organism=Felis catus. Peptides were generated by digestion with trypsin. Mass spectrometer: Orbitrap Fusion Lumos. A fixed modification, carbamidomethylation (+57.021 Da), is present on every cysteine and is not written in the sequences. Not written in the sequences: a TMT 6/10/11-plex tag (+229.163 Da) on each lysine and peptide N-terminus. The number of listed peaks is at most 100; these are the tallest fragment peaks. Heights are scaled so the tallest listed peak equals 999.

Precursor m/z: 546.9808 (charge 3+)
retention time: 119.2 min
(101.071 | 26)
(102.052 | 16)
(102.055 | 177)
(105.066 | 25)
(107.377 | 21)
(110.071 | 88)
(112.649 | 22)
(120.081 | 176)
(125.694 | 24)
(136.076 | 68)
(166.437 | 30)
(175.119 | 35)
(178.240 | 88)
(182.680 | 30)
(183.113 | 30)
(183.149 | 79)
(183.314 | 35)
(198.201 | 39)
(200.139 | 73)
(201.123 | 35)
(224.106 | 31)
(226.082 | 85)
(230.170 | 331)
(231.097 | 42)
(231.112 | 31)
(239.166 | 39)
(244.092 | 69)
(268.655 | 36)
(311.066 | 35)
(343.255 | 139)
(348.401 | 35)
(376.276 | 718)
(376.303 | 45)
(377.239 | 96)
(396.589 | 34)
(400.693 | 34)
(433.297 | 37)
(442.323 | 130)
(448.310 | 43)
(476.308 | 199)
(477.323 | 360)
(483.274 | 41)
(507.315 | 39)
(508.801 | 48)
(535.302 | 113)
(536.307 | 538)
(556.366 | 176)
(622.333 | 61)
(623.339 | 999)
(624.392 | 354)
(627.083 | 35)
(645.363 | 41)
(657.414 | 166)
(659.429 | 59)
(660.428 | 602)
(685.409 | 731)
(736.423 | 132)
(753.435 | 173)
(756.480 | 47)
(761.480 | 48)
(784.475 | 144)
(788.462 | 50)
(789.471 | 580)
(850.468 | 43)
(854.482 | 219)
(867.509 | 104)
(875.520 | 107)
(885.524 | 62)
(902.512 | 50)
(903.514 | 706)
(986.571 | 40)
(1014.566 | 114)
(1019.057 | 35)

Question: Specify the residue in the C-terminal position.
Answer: Lysine (K).

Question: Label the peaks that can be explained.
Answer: 376.276 y1 | 536.307 y2 | 268.655 y2²⁺ | 623.339 y3 | 736.423 y4 | 850.468 y5 | 377.239 b1 | 476.308 b2 | 660.428 b4 | 789.471 b5 | 903.514 b6 | 448.310 a2 | 761.480 a5 | 875.520 a6 | 183.113 int IS-H2O | 201.123 int IS | 226.082 int EN-H2O | 244.092 int EN | 102.055 imm(E) | 120.081 imm(F) | 230.170 cleaved tag

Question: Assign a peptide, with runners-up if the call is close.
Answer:
* FVALENISCK | confident

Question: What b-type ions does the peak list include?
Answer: b1, b2, b4, b5 and b6.

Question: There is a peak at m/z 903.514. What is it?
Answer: That's b6 at m/z 903.514, in other words the first 6 residues (FVALEN), charge 1+.

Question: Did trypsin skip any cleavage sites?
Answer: None.